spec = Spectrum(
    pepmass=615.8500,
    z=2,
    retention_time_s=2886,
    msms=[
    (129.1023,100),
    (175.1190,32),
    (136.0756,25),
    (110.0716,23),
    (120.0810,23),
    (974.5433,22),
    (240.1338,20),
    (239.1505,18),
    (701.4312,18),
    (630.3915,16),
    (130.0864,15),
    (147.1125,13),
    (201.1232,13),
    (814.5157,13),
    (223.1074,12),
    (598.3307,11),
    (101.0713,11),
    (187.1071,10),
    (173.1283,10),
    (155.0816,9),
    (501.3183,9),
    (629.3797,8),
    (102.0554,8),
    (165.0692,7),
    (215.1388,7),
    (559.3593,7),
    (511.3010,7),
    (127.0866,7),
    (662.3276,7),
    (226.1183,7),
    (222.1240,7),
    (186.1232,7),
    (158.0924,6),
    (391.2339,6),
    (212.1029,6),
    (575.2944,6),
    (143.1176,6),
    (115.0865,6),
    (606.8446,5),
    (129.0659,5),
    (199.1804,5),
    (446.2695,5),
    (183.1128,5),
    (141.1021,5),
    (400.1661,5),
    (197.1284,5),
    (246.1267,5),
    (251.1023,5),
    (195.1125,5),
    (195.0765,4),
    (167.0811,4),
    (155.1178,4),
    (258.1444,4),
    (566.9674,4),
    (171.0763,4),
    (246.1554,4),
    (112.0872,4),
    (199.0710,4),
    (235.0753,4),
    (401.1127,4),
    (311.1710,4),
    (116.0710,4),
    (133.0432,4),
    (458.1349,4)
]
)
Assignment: QKC(+57.02)LAALASLR - 90%
Theoretical neutral mass: 1229.6914 Da
Matched intensity: 28%
Protein's organism: Homo sapiens
Observed mass: 1229.685 Da
Residues whose order the peaks leave open: Q1-K2, A8-L10
Assigned peaks: 101.0713 is a1+, 112.0872 is imm(R-NH3), 133.0432 is imm(C(cam)), 158.0924 is y1-NH3+, 175.1190 is y1+, 239.1505 is b2-H2O+, 240.1338 is b2-NH3+, 400.1661 is b3-NH3+, 446.2695 is y4+, 559.3593 is y5+, 606.8446 is parent-H2O++, 630.3915 is y6+, 701.4312 is y7+, 814.5157 is y8+, 974.5433 is y9+

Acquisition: The sample was sourced from Homo sapiens. Digest: trypsin. Fragmented by HCD.